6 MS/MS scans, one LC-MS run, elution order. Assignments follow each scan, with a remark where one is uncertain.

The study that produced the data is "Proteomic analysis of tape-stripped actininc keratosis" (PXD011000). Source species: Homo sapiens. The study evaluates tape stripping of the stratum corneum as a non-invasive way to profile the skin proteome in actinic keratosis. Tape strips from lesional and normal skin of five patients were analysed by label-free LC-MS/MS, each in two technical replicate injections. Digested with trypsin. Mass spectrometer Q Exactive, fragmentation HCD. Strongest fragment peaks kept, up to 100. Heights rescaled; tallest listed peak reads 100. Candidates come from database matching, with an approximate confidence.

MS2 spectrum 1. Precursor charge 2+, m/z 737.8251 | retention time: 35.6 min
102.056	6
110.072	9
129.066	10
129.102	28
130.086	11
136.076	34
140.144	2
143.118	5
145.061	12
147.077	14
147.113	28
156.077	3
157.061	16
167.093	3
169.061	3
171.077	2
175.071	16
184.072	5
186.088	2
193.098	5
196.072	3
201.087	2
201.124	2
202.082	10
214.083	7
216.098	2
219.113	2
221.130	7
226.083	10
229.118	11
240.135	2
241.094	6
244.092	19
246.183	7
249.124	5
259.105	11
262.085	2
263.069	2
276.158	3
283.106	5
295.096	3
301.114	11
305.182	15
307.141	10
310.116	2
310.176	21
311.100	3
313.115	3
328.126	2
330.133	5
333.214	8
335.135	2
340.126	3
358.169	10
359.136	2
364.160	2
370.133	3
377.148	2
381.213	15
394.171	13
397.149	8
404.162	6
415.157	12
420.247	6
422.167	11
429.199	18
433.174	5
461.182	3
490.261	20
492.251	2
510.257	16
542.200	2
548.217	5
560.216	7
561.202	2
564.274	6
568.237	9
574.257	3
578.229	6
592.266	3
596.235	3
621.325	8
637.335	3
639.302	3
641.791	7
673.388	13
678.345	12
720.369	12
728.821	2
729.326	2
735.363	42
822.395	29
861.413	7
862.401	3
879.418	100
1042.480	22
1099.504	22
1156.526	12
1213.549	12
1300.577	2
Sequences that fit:
- SSSGGGYGSGGGGSSSVK 0.99
Elemental formula: C57H91N19O27
Bonds covered: 14 of 17
Taxon: Homo sapiens
Cleavage: one end was not made by the enzyme
Fragment assignments: 129.10 = y1-H2O+; 130.09 = y1-NH3+; 136.08 = immonium Y; 145.06 = internal SG; 147.08 = a2+; 147.11 = y1+; 157.06 = b2-H2O+; 175.07 = b2+; 184.07 = internal SGG-H2O; 202.08 = internal SGG; 244.09 = b3-H2O+; 246.18 = y2+; 259.11 = internal SGGG; 301.11 = b4-H2O+; 333.21 = y3+; 335.14 = internal GGGY; 415.16 = b6-H2O+; 420.25 = y4+; 433.17 = b6+; 568.24 = a7+; 578.23 = b7-H2O+; 596.24 = b7+; 621.33 = y7+; 641.79 = y16-H2O++; 678.35 = y8+; 728.82 = precursor-H2O++; 729.33 = precursor-H2O++ iso1; 735.36 = y9+; 822.40 = y10+; 861.41 = y11-H2O+; 862.40 = y11-NH3+; 879.42 = y11+; 1042.48 = y12+; 1099.50 = y13+; 1156.53 = y14+; 1213.55 = y15+; 1300.58 = y16+

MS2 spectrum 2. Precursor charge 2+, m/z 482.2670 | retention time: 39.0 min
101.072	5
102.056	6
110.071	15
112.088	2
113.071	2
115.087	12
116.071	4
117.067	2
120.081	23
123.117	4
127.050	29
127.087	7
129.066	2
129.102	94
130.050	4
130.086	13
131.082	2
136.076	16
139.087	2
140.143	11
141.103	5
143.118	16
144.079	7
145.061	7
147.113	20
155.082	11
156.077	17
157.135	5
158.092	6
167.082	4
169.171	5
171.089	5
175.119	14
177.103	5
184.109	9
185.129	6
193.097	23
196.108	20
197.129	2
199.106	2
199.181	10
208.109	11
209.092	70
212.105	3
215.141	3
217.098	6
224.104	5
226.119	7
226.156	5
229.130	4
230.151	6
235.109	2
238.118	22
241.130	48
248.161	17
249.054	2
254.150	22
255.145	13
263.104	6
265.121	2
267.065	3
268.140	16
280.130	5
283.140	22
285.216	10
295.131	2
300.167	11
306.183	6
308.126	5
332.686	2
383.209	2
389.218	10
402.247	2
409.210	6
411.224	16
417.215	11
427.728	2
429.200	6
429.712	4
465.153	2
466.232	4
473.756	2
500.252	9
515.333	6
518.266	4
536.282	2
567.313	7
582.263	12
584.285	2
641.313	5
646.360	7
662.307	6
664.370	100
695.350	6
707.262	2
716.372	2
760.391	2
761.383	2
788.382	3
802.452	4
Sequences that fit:
- (cam)-NKPGVYTK 0.45
- NK(cam)PGVYTK 0.05
Fragment assignments (best match): 129.10 = y1-H2O+; 130.09 = y1-NH3+; 136.08 = immonium Y; 144.08 = a1+; 147.11 = y1+; 230.15 = y2-H2O+; 248.16 = y2+; 254.15 = internal PGV; 283.14 = b2-NH3+; 300.17 = b2+; 332.69 = y6++; 409.21 = b7++; 411.22 = y3+; 417.22 = internal PGVY; 473.76 = precursor-NH3++; 536.28 = b5-NH3+; 567.31 = y5+; 646.36 = y6-H2O+; 664.37 = y6+; 716.37 = b6+

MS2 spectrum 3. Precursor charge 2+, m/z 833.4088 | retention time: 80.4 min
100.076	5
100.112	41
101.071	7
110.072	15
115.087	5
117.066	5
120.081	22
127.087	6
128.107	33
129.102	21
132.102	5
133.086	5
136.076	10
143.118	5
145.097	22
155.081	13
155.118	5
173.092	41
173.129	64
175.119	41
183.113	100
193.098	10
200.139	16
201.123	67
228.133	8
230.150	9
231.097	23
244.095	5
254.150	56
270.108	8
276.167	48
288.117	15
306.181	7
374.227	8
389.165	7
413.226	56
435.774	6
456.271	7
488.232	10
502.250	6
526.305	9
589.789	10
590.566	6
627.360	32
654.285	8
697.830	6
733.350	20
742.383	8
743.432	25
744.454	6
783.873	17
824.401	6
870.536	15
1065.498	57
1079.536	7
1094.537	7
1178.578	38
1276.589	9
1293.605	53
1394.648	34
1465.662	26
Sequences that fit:
- VTATDLD(-h2o)EPDTLHTR 0.55
- VTATDLDE(-h2o)PDTLHTR 0.25
- VTATDLDEPD(-h2o)TLHTR 0.10
Taxon: Homo sapiens
Fragment assignments (best match): 110.07 = immonium H; 145.10 = internal TA-CO; 155.08 = internal TA-H2O; 173.09 = internal TA; 173.13 = a2+; 175.12 = y1+; 183.11 = b2-H2O+; 201.12 = b2+; 254.15 = b3-H2O+; 270.11 = internal ATD-H2O; 276.17 = y2+; 288.12 = internal ATD; 389.17 = internal TATD; 413.23 = y3+; 488.23 = b5+; 526.31 = y4+; 589.79 = y10++; 627.36 = y5+; 697.83 = y12++; 733.35 = y13++; 742.38 = y6+; 783.87 = y14++; 824.40 = precursor-H2O++; 1065.50 = y9+; 1178.58 = y10+; 1276.59 = y11-NH3+; 1293.61 = y11+; 1394.65 = y12+

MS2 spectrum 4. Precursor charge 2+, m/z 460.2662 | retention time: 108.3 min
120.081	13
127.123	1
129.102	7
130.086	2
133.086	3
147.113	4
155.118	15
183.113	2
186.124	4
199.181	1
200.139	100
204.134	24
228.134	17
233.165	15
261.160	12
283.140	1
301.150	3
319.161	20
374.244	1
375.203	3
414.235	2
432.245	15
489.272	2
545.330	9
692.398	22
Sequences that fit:
- (cam)-GLFIIDGK 0.70
Fragment assignments: 120.08 = immonium F; 129.10 = y1-H2O+; 130.09 = y1-NH3+; 147.11 = y1+; 186.12 = y2-H2O+; 200.14 = a2+; 204.13 = y2+; 228.13 = b2+; 233.17 = internal LF-CO; 261.16 = internal LF; 301.15 = y3-H2O+; 319.16 = y3+; 374.24 = internal LFI; 375.20 = b3+; 414.24 = y4-H2O+; 432.25 = y4+; 489.27 = internal FIID; 545.33 = y5+; 692.40 = y6+

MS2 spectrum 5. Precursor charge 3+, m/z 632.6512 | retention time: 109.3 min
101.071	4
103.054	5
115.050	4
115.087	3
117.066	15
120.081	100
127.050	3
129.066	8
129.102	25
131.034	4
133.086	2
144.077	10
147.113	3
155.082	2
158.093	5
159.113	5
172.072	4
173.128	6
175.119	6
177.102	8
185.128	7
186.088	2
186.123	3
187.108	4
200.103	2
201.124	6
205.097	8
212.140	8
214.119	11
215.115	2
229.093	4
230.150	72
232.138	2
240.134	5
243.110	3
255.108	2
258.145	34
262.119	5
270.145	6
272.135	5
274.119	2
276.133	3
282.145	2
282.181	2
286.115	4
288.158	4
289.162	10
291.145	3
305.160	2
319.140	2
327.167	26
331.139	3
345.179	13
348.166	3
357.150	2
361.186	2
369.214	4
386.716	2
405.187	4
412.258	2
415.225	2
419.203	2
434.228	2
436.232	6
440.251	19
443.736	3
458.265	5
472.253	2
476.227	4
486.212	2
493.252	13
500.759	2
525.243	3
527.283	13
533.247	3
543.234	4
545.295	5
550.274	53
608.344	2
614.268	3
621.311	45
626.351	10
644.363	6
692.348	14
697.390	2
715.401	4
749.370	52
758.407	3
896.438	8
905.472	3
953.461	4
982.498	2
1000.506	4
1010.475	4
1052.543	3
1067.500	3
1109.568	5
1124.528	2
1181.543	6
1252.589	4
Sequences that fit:
- (cam)-SISISVAGGGGGFGAAGGFGGR 0.70
Fragment assignments: 101.07 = internal AG-CO; 115.05 = internal GG; 117.07 = a1+; 120.08 = immonium F; 129.07 = internal AG; 158.09 = y1-NH3+; 159.11 = internal SV-CO; 172.07 = internal GGG; 173.13 = internal IS-CO; 175.12 = y1+; 177.10 = internal GF-CO; 186.09 = internal AGG; 187.11 = internal SV; 200.10 = internal GAA; 201.12 = internal IS; 205.10 = internal GF; 215.12 = y2-NH3+; 229.09 = internal GGGG; 230.15 = a2+; 232.14 = y2+; 240.13 = b2-H2O+; 243.11 = internal AGGG; 258.15 = b2+; 262.12 = internal GGF; 270.15 = internal SIS-H2O; 272.14 = y3-NH3+; 276.13 = internal FGA; 288.16 = internal SIS; 289.16 = y3+; 319.14 = internal GGGF; 327.17 = b3-H2O+; 345.18 = b3+; 419.20 = y4-NH3+; 436.23 = y4+; 440.25 = b4-H2O+; 458.27 = b4+; 476.23 = y5-NH3+; 493.25 = y5+; 527.28 = b5-H2O+; 533.25 = y6-NH3+; 545.30 = b5+; 550.27 = y6+; 621.31 = y7+; 626.35 = b6-H2O+; 644.36 = b6+; 692.35 = y8+; 697.39 = b7-H2O+; 715.40 = b7+; 749.37 = y9+; 896.44 = y10+; 953.46 = y11+; 982.50 = b12-H2O+; 1000.51 = b12+; 1010.48 = y12+; 1067.50 = y13+; 1124.53 = y14+; 1181.54 = y15+; 1252.59 = y16+

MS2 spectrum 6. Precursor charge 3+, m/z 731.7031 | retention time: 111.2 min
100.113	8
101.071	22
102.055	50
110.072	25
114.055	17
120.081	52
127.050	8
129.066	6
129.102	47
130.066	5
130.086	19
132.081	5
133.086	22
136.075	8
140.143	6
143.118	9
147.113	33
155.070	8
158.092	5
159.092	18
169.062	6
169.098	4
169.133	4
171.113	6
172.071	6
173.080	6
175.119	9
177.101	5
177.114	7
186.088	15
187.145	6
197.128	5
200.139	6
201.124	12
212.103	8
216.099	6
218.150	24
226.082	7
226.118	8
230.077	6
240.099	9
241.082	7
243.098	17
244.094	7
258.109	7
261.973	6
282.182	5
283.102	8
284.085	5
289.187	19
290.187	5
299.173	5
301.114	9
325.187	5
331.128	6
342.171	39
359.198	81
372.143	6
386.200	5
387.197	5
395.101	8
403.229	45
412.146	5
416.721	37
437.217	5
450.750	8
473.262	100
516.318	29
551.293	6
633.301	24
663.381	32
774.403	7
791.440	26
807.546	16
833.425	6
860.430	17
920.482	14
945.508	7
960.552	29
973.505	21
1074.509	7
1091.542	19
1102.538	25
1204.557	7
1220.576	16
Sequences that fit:
- LGEHNID(-h2o)VLEGNEQFINAAK 0.80
- LGE(-h2o)HNIDVLEGNEQFINAAK 0.05
Taxon: Sus scrofa
Fragment assignments (best match): 101.07 = immonium Q; 102.06 = immonium E; 110.07 = immonium H; 120.08 = immonium F; 129.10 = y1-H2O+; 130.09 = y1-NH3+; 143.12 = a2+; 147.11 = y1+; 171.11 = b2+; 200.14 = y2-H2O+; 201.12 = y2-NH3+; 218.15 = y2+; 283.10 = internal EGN-H2O; 289.19 = y3+; 299.17 = internal INA; 301.11 = internal EGN; 386.20 = y4-NH3+; 403.23 = y4+; 437.22 = b4+; 516.32 = y5+; 663.38 = y6+; 774.40 = y7-NH3+; 791.44 = y7+; 860.43 = b8+; 920.48 = y8+; 945.51 = a9+; 973.51 = b9+; 1074.51 = y10-NH3+; 1091.54 = y10+; 1102.54 = b10+; 1220.58 = y11+